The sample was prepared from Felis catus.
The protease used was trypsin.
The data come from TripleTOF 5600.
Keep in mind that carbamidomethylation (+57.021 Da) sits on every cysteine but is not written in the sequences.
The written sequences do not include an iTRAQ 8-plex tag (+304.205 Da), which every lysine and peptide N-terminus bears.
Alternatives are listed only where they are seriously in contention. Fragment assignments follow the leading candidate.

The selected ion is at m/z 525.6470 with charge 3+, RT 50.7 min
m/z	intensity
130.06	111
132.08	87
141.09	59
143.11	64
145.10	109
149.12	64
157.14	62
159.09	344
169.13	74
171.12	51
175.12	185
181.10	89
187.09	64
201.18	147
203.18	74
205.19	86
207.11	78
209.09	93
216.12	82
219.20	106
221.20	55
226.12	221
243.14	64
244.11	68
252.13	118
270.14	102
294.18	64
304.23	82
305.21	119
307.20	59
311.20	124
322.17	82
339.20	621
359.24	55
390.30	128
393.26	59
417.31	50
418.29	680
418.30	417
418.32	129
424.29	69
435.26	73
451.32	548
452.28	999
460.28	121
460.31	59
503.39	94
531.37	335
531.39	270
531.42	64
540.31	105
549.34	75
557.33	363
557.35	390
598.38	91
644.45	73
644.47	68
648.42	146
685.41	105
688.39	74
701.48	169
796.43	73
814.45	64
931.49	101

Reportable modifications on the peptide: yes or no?
No modification to report.

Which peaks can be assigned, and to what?
175.12 is y1 +R, 359.24 is y3 +AI, 460.28 is y4 +T, 557.35 is y5 +P, 688.39 is y6 +M, 931.49 is y8 +GW, 418.30 is b1 +L, 531.39 is b2 +L, 644.47 is b3 +I, 701.48 is b4 +G, 540.31 is y5-NH3, 390.30 is a1, 503.39 is a2, 159.09 is immonium W

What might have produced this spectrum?
LLIGWMPTAIR (confidence 0.99)